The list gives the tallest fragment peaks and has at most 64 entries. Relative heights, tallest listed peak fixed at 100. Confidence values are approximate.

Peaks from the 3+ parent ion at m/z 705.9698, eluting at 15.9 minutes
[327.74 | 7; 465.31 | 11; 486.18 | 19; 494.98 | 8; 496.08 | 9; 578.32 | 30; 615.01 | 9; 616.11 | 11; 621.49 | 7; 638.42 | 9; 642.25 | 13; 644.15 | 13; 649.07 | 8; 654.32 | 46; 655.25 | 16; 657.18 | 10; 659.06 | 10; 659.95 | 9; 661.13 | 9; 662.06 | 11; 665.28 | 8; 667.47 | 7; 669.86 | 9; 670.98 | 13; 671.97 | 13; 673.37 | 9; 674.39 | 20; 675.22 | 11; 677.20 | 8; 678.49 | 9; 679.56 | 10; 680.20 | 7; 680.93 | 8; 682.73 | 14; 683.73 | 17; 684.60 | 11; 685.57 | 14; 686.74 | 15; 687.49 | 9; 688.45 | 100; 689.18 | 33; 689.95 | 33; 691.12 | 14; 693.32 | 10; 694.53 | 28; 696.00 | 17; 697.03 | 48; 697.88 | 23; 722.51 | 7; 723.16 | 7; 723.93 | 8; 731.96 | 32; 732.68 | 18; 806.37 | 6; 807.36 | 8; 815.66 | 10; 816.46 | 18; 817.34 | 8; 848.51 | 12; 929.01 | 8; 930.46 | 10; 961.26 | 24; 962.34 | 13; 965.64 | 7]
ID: ADAYSGHDGSPEM[Oxidation]QPAPQNK
Chance of being right: 75%
Close rivals: something else (25%)
Peak assignments:
ion	m/z
y6(2+)	327.74
y4	486.18
y10(2+)	578.32
y6	654.32
y6 isotope	655.25
b14(2+)	731.96
y16(2+)	848.51
b10	961.26
b10 isotope	962.34
y18(2+)	965.64

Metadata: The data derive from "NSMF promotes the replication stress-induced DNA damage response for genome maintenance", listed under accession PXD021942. In terms of species, the sample is from Homo sapiens. FLAG-M2 immunoprecipitation of SFB-NSMF from HEK293T lysates, SDS-PAGE, Coomassie staining, in-gel tryptic digestion; nanoLC C18 (EASY-nLC 1200) with data-dependent acquisition on an Orbitrap Fusion Lumos. Sample details: strain: HEK293T; material: cell lysate; extract: FLAG-M2 immunoprecipitation, in-gel digest. Digest: trypsin. How were the spectra acquired? On Orbitrap Fusion Lumos, using CID. Expect fragment mass errors of up to 0.5 m/z.